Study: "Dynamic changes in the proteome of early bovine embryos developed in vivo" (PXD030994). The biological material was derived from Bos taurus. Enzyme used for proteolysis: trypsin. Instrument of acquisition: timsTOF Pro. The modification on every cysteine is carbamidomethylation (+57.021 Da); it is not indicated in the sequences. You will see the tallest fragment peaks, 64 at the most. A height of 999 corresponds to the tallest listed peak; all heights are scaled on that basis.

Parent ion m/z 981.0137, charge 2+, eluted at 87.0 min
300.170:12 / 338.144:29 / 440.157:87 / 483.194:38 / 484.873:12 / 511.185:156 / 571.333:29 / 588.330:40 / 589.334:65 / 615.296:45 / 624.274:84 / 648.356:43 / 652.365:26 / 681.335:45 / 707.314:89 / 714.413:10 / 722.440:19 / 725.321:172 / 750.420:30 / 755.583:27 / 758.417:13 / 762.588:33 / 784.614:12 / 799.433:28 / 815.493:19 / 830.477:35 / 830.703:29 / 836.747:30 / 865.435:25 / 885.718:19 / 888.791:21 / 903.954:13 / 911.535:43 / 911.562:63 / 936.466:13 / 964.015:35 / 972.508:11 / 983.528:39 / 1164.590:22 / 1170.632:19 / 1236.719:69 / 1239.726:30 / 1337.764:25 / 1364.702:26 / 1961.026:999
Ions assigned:
- y_6, 588.330
- y_9 +PLL, 911.562
- y_12 +PLD, 1236.719
- y_13 +T, 1337.764
- b_3 +[+42.0106]-MEH, 440.157
- b_4 +A, 511.185
- b_5 +I, 624.274
- b_6 +T, 725.321
- b_6-H2O, 707.314
- precursor-NH3^2+, 972.508
- precursor, 1961.026
- int EHA, 338.144
Likeliest peptide: [+42.0106]-MEHAITPLDPLLPSGSLK
Match probability: 90%
Modified residues: acetylation on the N-terminus
Elemental formula: C88H145N21O27S
Monoisotopic mass: 1960.0339 Da
Error: -10.8 ppm
Bond coverage: 6 of 17
From protein: Thiamine pyrophosphokinase 1 (TPK1, Q5E9T4)
Position in protein: 1-18
Neutral mass: 1960.013 Da
Residues the ladder does not order: M1-H3, P7-D9, P10-L12, P13-K18